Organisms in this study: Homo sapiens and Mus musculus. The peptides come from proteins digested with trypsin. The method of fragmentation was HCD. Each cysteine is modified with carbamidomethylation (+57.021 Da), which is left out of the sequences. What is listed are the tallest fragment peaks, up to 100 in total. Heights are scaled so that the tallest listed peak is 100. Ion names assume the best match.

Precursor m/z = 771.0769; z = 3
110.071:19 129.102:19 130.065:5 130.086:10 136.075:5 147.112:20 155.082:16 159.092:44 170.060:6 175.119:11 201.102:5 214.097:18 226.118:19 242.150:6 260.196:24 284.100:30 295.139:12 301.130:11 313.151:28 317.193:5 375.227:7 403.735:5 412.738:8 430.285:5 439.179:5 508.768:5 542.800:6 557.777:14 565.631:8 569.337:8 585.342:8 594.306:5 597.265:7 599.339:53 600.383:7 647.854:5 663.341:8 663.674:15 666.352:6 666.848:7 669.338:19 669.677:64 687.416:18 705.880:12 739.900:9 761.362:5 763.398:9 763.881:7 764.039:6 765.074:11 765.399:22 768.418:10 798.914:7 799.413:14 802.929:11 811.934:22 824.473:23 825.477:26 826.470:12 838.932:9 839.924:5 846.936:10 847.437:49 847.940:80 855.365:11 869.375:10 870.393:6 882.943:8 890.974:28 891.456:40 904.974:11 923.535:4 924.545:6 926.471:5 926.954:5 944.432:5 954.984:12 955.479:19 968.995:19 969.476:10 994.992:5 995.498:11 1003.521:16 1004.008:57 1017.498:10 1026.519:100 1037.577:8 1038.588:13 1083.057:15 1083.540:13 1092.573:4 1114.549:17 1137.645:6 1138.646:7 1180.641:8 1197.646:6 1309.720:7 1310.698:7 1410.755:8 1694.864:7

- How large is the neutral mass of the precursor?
  2310.209 Da [(m/z − 1.00728) × 3].

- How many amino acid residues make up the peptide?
  21 residues in total.

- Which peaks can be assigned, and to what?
  147.112 → y1 +K
260.196 → y2 +L
375.227 → y3 +D
1017.498 → y9
1114.549 → y10 +P
557.777 → y10 2+
542.800 → b10 2+
1197.646 → b11 +L
599.339 → b11 2+
647.854 → b12 2+ +P
739.900 → b14 2+ +PS
768.418 → b15 2+ +G
811.934 → b16 2+ +S
904.974 → b17 2+ +W
968.995 → b18 2+ +Q
1026.519 → b19 2+ +D
1083.057 → b20 2+ +L
129.102 → y1-H2O
130.086 → y1-NH3
1180.641 → b11-NH3
802.929 → b16-H2O 2+
765.074 → prec-H2O 3+
765.399 → prec-NH3 3+
159.092 → Imm-W

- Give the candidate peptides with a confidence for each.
  RSENRVVVSGLPPSGSWQDLK
Match probability: 99%
Runners-up: nothing close

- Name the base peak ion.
  The signal at m/z 1026.519 corresponds to b19 2+, namely the first 19 residues (RSENRVVVSGLPPSGSWQD), charge 2+.